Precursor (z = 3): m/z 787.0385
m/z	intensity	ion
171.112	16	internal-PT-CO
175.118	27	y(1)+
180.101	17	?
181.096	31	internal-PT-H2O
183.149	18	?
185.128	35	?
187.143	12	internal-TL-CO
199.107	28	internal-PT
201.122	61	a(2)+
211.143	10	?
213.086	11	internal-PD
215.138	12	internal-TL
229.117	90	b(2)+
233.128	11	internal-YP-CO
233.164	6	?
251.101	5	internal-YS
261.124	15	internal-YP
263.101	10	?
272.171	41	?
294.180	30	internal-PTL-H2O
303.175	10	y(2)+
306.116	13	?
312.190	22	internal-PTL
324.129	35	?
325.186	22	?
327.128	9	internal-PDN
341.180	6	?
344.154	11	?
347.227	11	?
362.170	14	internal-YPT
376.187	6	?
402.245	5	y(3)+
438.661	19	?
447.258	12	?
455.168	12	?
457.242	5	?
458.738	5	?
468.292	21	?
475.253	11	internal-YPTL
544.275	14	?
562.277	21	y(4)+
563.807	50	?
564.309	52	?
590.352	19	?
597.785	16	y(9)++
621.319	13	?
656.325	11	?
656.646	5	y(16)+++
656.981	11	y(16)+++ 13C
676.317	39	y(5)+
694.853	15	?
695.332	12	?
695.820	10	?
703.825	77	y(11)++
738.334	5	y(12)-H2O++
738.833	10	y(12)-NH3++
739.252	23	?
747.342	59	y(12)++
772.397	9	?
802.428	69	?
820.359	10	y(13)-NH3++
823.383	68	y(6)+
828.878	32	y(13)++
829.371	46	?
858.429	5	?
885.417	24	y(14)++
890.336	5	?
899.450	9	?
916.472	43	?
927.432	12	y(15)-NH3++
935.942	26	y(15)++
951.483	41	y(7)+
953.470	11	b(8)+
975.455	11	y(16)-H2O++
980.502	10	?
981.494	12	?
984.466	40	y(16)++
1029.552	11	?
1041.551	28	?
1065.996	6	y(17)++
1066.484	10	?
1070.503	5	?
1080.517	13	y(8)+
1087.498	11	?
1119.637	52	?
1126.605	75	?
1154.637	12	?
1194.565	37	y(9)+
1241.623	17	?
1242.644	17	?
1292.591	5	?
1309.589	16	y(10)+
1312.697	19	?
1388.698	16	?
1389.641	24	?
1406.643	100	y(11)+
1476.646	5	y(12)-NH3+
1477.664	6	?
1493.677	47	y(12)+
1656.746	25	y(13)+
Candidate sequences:
1. VEYPTLYSPDNEKFNC[Carbamidomethyl]VQR 99%
Error: -0.6 ppm
Backbone bonds with an ion: 17 of 18
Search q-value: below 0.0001
Protein match: Glutathione S-transferase 3, mitochondrial (MEDL_67844, A0A8S3VIE3)
Organism: Mytilus edulis
Precursor neutral mass: 2358.094 Da
Residues the ladder does not order: V1-E2
Probable second peptide in the scan: ALFDPINPDKDTVK (2+, m/z 786.91): 185.128 b(2)+ | 347.227 y(3)+ | 544.275 b(5)+ | 590.352 y(5)+ | 802.428 y(7)+ | 916.472 y(8)+ | 1029.552 y(9)+ | 1126.605 y(10)+ | 1388.698 y(12)+

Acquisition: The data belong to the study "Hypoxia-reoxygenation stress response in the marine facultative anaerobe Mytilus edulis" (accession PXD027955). The specimen is from Mytilus edulis. Experimental condition: material: digestive gland mitochondria; extract: phosphoprotein enrichment; treatment: normoxic control. The digestion used trypsin. Mass spectrometer: Q Exactive.